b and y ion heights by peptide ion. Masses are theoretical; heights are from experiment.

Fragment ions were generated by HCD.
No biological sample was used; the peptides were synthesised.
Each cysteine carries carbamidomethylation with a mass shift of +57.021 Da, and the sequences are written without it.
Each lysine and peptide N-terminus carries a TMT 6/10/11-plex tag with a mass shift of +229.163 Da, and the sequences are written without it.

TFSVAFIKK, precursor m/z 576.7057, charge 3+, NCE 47
- 331.218 [55] <b1+>
- 367.270 [6] <y2++>
- 376.276 [100] <y1+>
- 423.812 [3] <y3++>
- 478.286 [32] <b2+>
- 497.347 [7] <y4++>
- 532.865 [10] <y5++>
- 565.318 [71] <b3+>
- 582.399 [6] <y6++>
- 625.915 [6] <y7++>
- 664.387 [41] <b4+>
- 699.450 [5] <y8++>
- 733.534 [18] <y2+>
- 735.424 [57] <b5+>
- 846.618 [9] <y3+>
- 882.492 [30] <b6+>
- 993.686 [7] <y4+>
- 995.576 [8] <b7+>
- 1064.723 [8] <y5+>

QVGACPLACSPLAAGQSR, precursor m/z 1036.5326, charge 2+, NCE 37
- 175.119 [15] <y1+>
- 262.151 [4] <y2+>
- 358.229 [100] <b1+>
- 447.231 [11] <y4+>
- 457.297 [36] <b2+>
- 514.319 [33] <b3+>
- 518.268 [10] <y5+>
- 585.356 [31] <b4+>
- 589.305 [8] <y6+>
- 745.386 [38] <b5+>
- 799.442 [26] <y8+>
- 886.474 [11] <y9+>
- 955.523 [10] <b7+>
- 1026.560 [11] <b8+>
- 1046.505 [9] <y10+>
- 1117.542 [12] <y11+>
- 1186.591 [4] <b9+>
- 1230.626 [5] <y12+>
- 1273.623 [6] <b10+>
- 1327.679 [26] <y13+>
- 1487.709 [6] <y14+>
- 1615.768 [6] <y16+>
- 1714.836 [6] <y17+>

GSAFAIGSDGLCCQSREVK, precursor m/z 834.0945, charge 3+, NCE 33
- 287.192 [6] <b1+>
- 374.224 [8] <b2+>
- 376.276 [19] <y1+>
- 424.264 [2] <y5++>
- 445.261 [12] <b3+>
- 475.344 [7] <y2+>
- 488.293 [2] <y6++>
- 568.308 [4] <y7++>
- 592.329 [15] <b4+>
- 604.387 [5] <y3+>
- 648.324 [4] <y8++>
- 663.366 [24] <b5+>
- 733.376 [100] <y10++>
- 776.450 [18] <b6+>
- 790.890 [4] <y11++>
- 862.917 [19] <y13++>
- 919.459 [10] <y14++>
- 948.948 [3] <b16++>
- 954.977 [13] <y15++>
- 1013.470 [3] <b17++>
- 1028.511 [9] <y16++>
- 1035.531 [31] <b9+>
- 1063.004 [4] <b18++>
- 1064.030 [6] <y17++>
- 1092.552 [5] <b10+>
- 1107.546 [4] <y18++>
- 1205.636 [2] <b11+>

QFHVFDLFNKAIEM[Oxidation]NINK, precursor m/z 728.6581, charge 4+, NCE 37
- 120.081 [12] <imm F>
- 321.682 [73] <b3++>
- 358.229 [12] <b1+>
- 371.216 [35] <b4++>
- 376.276 [25] <y1+>
- 444.750 [11] <b5++>
- 490.319 [71] <y2+>
- 502.264 [100] <b6++>
- 505.297 [30] <b2+>
- 558.806 [16] <b7++>
- 578.996 [24] <b10+++>
- 602.675 [18] <b11+++>
- 632.340 [7] <b8++>
- 640.370 [4] <b12+++>
- 642.356 [45] <b3+>
- 683.384 [4] <b13+++>
- 689.361 [5] <b9++>
- 717.446 [15] <y4+>
- 741.424 [12] <b4+>
- 767.955 [2] <y9++>
- 824.976 [5] <y10++>
- 864.481 [4] <y5+>
- 867.990 [11] <b10++>
- 888.493 [3] <b5+>
- 898.511 [6] <y11++>
- 903.509 [14] <b11++>
- 955.053 [3] <y12++>
- 960.051 [10] <b12++>
- 993.524 [4] <y6+>
- 1003.520 [12] <b6+>
- 1012.566 [6] <y13++>
- 1024.572 [10] <b13++>
- 1086.100 [4] <y14++>
- 1098.090 [2] <b14++>
- 1106.608 [2] <y7+>
- 1116.604 [4] <b7+>
- 1155.111 [2] <b15++>
- 1177.645 [3] <y8+>
- 1377.715 [2] <b9+>

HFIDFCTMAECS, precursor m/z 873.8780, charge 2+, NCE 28
- 266.081 [100] <y2+>
- 395.123 [35] <y3+>
- 514.298 [28] <b2+>
- 525.257 [40] <b6++>
- 575.781 [37] <b7++>
- 627.382 [31] <b3+>
- 641.302 [35] <b8++>
- 676.820 [51] <b9++>
- 741.341 [66] <b10++>
- 742.409 [34] <b4+>
- 889.477 [35] <b5+>
- 1150.555 [37] <b7+>

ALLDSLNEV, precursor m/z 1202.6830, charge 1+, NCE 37
- 301.207 [74] <b1+>
- 414.291 [73] <b2+>
- 527.375 [27] <b3+>
- 642.402 [100] <b4+>
- 729.434 [37] <b5+>
- 842.518 [9] <b6+>
- 956.561 [11] <b7+>
- 1085.604 [3] <b8+>

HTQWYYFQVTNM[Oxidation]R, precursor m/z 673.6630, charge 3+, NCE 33
- 175.119 [8] <y1+>
- 298.671 [28] <b3++>
- 322.154 [12] <y2+>
- 367.229 [21] <b1+>
- 391.711 [83] <b4++>
- 436.197 [8] <y3+>
- 456.224 [4] <y7++>
- 468.277 [15] <b2+>
- 473.243 [100] <b5++>
- 537.245 [35] <y4+>
- 554.774 [19] <b6++>
- 596.335 [90] <b3+>
- 619.287 [2] <y9++>
- 636.313 [39] <y5+>
- 692.338 [2] <b8++>
- 764.372 [30] <y6+>
- 782.415 [45] <b4+>
- 911.440 [24] <y7+>
- 945.478 [35] <b5+>
- 1074.504 [11] <y8+>
- 1108.541 [15] <b6+>
- 1255.610 [3] <b7+>

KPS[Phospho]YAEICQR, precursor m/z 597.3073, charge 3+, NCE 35
- 175.119 [40] <y1+>
- 294.218 [100] <b1++>
- 303.178 [7] <y2+>
- 342.744 [4] <b2++>
- 463.208 [8] <y3+>
- 543.293 [4] <b5++>
- 576.292 [22] <y4+>
- 587.428 [25] <b1+>
- 607.815 [9] <b6++>
- 664.357 [3] <b7++>
- 705.335 [11] <y5+>
- 776.372 [11] <y6+>
- 939.435 [10] <y7+>